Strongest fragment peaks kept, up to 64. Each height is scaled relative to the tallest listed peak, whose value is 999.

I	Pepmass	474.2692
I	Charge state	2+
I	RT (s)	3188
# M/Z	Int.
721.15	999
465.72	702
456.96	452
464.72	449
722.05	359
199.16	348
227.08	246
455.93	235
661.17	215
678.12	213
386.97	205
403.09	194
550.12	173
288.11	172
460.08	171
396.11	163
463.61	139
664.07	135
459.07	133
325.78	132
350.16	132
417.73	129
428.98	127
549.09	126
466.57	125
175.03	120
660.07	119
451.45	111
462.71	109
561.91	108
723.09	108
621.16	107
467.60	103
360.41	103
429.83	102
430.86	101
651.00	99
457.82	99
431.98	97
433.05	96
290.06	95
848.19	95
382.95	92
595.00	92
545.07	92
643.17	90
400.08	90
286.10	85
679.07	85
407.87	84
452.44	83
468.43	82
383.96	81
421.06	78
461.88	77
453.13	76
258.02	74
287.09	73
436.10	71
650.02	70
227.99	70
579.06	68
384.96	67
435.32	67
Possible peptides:
1) LLGNFLDR | 99%
Modifications: none
Formula: C43H70N12O12
Theoretical neutral mass: 946.5236 Da
Intensity explained: 29%
Observed mass: 946.524 Da
Stretches of unproven order: none
Labelled peaks: 175.03 is y1 | 290.06 is y2 | 403.09 is y3 | 550.12 is y4 | 664.07 is y5 | 721.15 is y6 | 417.73 is y7^2 | 227.08 is b2 | 545.07 is b5 | 199.16 is a2 | 722.05 is y6 iso1

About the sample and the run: Proteins were proteolysed with trypsin. Which fragmentation method? CID. Low-resolution MS/MS; allow 0.5 m/z on fragment masses.